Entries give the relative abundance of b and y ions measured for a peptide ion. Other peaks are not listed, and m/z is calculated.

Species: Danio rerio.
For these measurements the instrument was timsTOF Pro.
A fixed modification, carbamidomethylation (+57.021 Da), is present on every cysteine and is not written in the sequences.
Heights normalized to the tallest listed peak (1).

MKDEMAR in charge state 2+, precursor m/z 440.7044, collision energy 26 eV
246.156 : 0.140 y2; 260.143 : 0.133 b2; 375.170 : 0.210 b3; 377.197 : 0.230 y3; 506.239 : 0.407 y4;
621.266 : 1.000 y5; 706.290 : 0.170 b6; 749.361 : 0.417 y6

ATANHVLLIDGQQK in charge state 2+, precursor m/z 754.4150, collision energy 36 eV
275.171 : 0.198 y2; 358.172 : 0.328 b4; 460.251 : 1.000 y4; 495.231 : 0.888 b5; 575.278 : 0.431 y5;
594.299 : 0.604 b6; 688.362 : 0.422 y6; 707.383 : 0.517 b7; 801.446 : 0.396 y7; 820.468 : 0.983 b8;
914.531 : 0.431 y8; 933.552 : 0.190 b9; 1013.599 : 0.216 y9; 1048.579 : 0.155 b10; 1105.600 : 0.284 b11;
1150.658 : 0.190 y10; 1233.659 : 0.078 b12

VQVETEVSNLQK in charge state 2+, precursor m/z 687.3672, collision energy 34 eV
228.134 : 0.264 b2; 275.171 : 0.539 y2; 327.203 : 0.626 b3; 388.255 : 0.494 y3; 456.245 : 0.231 b4;
502.298 : 0.561 y4; 557.293 : 0.275 b5; 589.330 : 1.000 y5; 686.336 : 0.659 b6; 688.399 : 0.242 y6;
785.404 : 0.450 b7; 817.441 : 0.549 y7; 872.436 : 0.099 b8; 918.489 : 1.000 y8; 1047.532 : 0.341 y9;
1146.600 : 0.275 y10

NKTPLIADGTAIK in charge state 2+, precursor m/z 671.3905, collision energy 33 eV
243.145 : 0.928 b2; 331.234 : 0.081 y3; 344.193 : 0.496 b3; 441.246 : 0.081 b4; 489.303 : 0.648 y5;
554.330 : 0.090 b5; 604.330 : 1.000 y6; 667.414 : 0.108 b6; 675.367 : 0.748 y7; 788.451 : 0.099 y8;
853.478 : 0.342 b8; 901.535 : 0.270 y9; 998.588 : 0.504 y10; 1011.547 : 0.090 b10; 1099.636 : 0.351 y11